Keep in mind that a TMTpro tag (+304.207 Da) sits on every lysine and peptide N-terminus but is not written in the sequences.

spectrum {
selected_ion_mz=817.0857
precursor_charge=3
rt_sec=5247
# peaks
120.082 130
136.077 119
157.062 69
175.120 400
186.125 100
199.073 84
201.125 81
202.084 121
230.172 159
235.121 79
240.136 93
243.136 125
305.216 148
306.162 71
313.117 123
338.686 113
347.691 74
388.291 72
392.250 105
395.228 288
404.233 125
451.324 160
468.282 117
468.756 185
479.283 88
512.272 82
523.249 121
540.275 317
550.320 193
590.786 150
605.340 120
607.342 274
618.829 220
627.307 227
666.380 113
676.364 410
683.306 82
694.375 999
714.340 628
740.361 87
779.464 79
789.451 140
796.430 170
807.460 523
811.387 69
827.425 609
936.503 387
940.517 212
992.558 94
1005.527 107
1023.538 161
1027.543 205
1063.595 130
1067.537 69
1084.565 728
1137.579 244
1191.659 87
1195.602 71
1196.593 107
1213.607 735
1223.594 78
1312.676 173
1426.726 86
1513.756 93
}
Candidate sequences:
* SSAGSLESNVEGSIISSPHMR, very high
Mass error: +4.6 ppm
Bonds covered: 19 of 20
Source protein: IQ motif and Sec7 domain 1 (Iqsec1, E9PUA3)
Protein's organism: Mus musculus
Labelled peaks: {"y1": 175.120, "y2": 306.162, "y4": 540.275, "y5": 627.307, "y6": 714.340, "y7": 827.425, "y8": 940.517, "y9": 1027.543, "y10": 1084.565, "y11": 1213.607, "y12": 1312.676, "y13": 1426.726, "y14": 1513.756, "b1": 392.250, "b2": 479.283, "b3": 550.320, "b4": 607.342, "b5": 694.375, "b6": 807.460, "b7": 936.503, "b8": 1023.538, "b9": 1137.579, "y4-NH3": 523.249, "y10-NH3": 1067.537, "y11-H2O": 1195.602, "b5-H2O": 676.364, "b6-H2O": 789.451, "b8-H2O": 1005.527, "a5": 666.380, "a6": 779.464, "internal SL": 201.125, "internal SN": 202.084, "internal PH": 235.121, "internal LE": 243.136, "tag ion": 305.216}

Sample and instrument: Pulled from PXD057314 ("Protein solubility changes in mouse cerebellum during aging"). Organism(s): Mus musculus. The study examines how protein solubility in mouse cerebellum changes with age, profiling soluble and insoluble (insolubilome) tissue fractions. Samples were pooled in one 18-plex TMT set, and each run is one basic pH reverse phase fraction of that pooled mix. Conditions of this sample: run type: fraction series; material: cerebellum; fraction: 54. Protein digestion was performed with trypsin. Spectra were acquired by HCD fragmentation; the instrument was Orbitrap Exploris 480.